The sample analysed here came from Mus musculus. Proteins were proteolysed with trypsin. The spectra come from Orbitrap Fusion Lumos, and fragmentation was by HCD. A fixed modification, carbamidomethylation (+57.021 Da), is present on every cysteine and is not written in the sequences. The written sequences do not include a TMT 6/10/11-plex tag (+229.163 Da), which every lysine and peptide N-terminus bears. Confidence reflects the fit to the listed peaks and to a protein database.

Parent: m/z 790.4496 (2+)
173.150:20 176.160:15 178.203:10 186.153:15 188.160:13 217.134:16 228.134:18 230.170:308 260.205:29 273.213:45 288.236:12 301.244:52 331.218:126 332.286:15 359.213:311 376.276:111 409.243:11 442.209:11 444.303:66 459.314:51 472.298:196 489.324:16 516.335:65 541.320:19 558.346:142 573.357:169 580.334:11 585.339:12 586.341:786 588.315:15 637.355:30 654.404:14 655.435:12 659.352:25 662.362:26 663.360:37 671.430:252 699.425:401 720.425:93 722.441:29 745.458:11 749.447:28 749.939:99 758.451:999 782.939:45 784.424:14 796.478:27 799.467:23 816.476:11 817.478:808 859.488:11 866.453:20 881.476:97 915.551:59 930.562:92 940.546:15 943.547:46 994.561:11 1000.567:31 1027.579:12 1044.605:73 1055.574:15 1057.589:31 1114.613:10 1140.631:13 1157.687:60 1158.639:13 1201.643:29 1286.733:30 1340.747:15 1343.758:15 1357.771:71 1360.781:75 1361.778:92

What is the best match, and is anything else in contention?
#1 ELNLPFGGM[+15.9949]K [99%]

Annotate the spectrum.
| m/z | ion |
|---|---|
| 376.276 | y1 |
| 580.334 | y3 |
| 637.355 | y4 |
| 784.424 | y5 |
| 881.476 | y6 |
| 994.561 | y7 |
| 359.213 | b1 |
| 472.298 | b2 |
| 586.341 | b3 |
| 699.425 | b4 |
| 796.478 | b5 |
| 943.547 | b6 |
| 1000.567 | b7 |
| 1057.589 | b8 |
| 459.314 | y2-CH4SO |
| 516.335 | y3-CH4SO |
| 573.357 | y4-CH4SO |
| 720.425 | y5-CH4SO |
| 817.478 | y6-CH4SO |
| 930.562 | y7-CH4SO |
| 1044.605 | y8-CH4SO |
| 1157.687 | y9-CH4SO |
| 1140.631 | b9-CH4SO |
| 331.218 | a1 |
| 444.303 | a2 |
| 558.346 | a3 |
| 671.430 | a4 |
| 915.551 | a6 |
| 758.451 | precursor-CH4SO^2+ |
| 230.170 | intact tag |